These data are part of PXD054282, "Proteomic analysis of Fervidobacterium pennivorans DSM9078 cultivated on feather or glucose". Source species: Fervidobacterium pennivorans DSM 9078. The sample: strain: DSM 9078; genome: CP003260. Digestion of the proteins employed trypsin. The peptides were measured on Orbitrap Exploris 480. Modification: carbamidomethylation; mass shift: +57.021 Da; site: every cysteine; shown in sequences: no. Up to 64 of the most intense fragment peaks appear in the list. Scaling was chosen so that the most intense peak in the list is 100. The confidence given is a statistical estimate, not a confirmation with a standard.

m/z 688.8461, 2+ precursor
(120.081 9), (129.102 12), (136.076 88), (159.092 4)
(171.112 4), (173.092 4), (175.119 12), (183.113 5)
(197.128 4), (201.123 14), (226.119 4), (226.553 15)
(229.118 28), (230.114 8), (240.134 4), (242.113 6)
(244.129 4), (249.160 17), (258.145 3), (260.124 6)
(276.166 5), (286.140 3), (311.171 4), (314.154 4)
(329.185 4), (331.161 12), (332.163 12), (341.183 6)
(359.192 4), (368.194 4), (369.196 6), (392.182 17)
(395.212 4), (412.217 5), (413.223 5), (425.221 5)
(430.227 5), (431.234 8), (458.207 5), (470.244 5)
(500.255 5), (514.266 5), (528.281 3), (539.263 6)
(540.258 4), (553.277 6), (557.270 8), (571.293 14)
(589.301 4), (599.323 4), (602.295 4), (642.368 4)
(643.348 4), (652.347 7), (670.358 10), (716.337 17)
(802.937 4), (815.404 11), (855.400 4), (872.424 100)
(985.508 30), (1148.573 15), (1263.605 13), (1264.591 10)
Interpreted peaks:
175.119  y1+
276.166  y2+
602.295  y4+
716.337  y5+
815.404  y6+
872.424  y7+
985.508  y8+
1148.573  y9+
1263.605  y10+
229.118  b2+
392.182  b3+
855.400  y7-NH3+
643.348  b6-H2O+
201.123  a2+
171.112  IG internal
136.076  imm Y
Possible sequences:
* IDYIGVNYYTR [0.99]
Molecular formula: C64H93N15O19
Mass error: +0.3 ppm
Protein match: Beta-glucosidase/6-phospho-beta-glucosidase/beta-galactosidase (Ferpe_1843, H9UEF1)
Location: 285-295
Organism: Fervidobacterium pennivorans
Residues the ladder does not order: none